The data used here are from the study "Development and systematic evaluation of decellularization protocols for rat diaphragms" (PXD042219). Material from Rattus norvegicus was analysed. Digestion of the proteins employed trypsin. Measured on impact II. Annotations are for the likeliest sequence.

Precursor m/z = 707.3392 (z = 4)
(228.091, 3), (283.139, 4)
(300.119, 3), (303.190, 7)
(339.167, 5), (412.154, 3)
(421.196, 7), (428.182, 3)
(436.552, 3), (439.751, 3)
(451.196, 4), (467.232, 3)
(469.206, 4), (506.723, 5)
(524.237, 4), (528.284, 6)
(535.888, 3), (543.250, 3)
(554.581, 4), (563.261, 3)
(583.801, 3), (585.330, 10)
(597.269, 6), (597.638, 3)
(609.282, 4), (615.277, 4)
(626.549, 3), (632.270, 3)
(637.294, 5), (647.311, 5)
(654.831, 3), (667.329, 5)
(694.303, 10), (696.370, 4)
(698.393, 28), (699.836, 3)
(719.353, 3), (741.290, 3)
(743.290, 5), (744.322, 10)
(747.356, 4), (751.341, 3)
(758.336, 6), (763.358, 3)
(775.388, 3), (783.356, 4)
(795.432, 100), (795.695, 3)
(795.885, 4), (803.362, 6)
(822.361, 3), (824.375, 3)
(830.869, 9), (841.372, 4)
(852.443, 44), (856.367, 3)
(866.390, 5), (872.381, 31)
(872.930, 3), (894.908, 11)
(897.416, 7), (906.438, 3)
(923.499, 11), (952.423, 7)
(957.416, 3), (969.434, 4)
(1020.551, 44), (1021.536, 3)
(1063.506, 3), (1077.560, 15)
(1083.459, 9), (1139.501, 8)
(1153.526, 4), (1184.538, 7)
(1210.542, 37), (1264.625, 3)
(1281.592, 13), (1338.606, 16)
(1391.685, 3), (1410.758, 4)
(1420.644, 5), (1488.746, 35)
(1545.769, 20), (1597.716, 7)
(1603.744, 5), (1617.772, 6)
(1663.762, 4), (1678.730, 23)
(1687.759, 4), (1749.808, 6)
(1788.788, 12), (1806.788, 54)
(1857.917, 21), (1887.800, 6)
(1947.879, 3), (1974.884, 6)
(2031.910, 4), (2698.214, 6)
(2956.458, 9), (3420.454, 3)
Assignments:
- internal GPQ, 283.139
- internal P[+15.9949]GE, 300.119
- internal AGPP[+15.9949], 339.167
- b5, 428.182
- internal PP[+15.9949]GGSG, 469.206
- y6, 585.330
- b14-NH3 2+, 597.269
- y7, 698.393
- y8, 795.432
- b19 2+, 803.362
- y9, 852.443
- b10, 856.367
- b21-H2O 2+, 866.390
- y21 2+, 872.930
- b22-H2O 2+, 894.908
- y10, 923.499
- b23 2+, 952.423
- b11, 969.434
- y11, 1020.551
- y12, 1077.560
- b13, 1139.501
- b14, 1210.542
- y29 2+, 1264.625
- b15, 1281.592
- b16, 1338.606
- y16, 1391.685
- y17, 1488.746
- y18, 1545.769
- b22-H2O, 1788.788
- b22, 1806.788
- y22, 1857.917
- b24, 1974.884
- b25, 2031.910
Sequence: GAP[+15.9949]GEKGEGGP[+15.9949]P[+15.9949]GAAGPP[+15.9949]GGSGPAGPP[+15.9949]GPQGVK (low, 60%)
Observed mass: 2825.328 Da